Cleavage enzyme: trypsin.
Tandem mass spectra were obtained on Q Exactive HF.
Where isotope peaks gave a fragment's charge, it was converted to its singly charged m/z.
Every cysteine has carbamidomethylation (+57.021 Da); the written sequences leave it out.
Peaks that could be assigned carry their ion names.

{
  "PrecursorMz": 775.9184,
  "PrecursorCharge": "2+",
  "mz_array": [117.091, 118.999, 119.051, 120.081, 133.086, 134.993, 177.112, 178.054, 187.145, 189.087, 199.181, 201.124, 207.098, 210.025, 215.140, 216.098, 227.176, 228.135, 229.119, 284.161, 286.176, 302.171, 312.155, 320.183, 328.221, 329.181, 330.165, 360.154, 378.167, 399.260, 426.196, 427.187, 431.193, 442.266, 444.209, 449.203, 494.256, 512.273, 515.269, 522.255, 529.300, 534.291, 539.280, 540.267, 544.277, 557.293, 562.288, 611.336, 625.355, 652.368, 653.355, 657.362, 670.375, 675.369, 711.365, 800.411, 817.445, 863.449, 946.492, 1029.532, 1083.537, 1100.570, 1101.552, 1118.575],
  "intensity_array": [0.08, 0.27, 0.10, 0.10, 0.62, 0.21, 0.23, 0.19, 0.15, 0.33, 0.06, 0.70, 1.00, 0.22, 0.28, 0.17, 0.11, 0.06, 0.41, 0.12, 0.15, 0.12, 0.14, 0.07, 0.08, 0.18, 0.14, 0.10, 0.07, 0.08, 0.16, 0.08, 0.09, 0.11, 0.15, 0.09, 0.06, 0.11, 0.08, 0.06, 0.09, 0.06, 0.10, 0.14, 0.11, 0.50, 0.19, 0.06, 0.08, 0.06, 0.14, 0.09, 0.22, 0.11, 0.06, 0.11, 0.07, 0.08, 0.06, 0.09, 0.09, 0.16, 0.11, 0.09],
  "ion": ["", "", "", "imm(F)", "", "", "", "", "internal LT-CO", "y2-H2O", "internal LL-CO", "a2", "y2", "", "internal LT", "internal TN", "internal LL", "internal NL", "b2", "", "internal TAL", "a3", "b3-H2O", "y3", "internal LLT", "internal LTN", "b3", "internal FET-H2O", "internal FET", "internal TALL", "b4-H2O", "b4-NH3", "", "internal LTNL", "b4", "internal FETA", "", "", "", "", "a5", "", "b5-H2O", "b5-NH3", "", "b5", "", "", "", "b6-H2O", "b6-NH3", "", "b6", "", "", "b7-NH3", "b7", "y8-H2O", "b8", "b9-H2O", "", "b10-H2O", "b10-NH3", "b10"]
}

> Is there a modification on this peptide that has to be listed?
Modifications to report: none.

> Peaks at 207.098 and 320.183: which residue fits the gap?
The observed gap, 113.085, agrees with the residue mass of leucine or isoleucine (L/I), 113.084.

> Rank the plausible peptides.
{"DLTNLLFETALLTS": 0.99}

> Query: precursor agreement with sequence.
Error -1.1 ppm vs. calculated m/z 775.9192.

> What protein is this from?
ATP-dependent molecular chaperone HSC82 (HSC82, P15108, Saccharomyces cerevisiae), residues 637 to 650.